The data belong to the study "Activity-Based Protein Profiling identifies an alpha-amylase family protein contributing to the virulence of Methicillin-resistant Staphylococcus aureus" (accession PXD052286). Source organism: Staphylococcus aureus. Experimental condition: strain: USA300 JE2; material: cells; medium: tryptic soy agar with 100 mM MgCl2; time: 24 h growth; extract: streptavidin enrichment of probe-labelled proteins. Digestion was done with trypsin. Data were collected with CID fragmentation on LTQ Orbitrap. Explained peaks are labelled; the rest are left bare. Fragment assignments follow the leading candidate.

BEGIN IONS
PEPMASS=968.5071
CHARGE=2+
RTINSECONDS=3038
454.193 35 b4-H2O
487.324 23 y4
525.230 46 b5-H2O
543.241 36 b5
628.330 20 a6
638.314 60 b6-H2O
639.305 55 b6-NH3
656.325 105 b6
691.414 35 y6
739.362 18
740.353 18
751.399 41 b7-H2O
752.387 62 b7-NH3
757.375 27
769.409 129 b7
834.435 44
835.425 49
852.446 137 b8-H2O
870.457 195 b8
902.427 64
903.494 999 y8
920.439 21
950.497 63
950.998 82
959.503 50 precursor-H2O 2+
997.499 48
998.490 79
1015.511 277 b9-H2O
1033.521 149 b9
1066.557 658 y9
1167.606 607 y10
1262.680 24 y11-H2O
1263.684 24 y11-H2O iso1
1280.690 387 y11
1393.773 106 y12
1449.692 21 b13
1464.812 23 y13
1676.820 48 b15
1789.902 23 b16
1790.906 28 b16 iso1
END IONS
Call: EINDALLTYPDGFNILK (prob. 0.99)
Modified residues: none; Molecular formula: C89H138N20O28; Theoretical neutral mass: 1934.9989 Da; Bond coverage: 10 of 16; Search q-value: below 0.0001; Neutral mass: 1935.000 Da; Order not shown by the fragments: E1-D4, P10-D11, G12-F13, N14-I15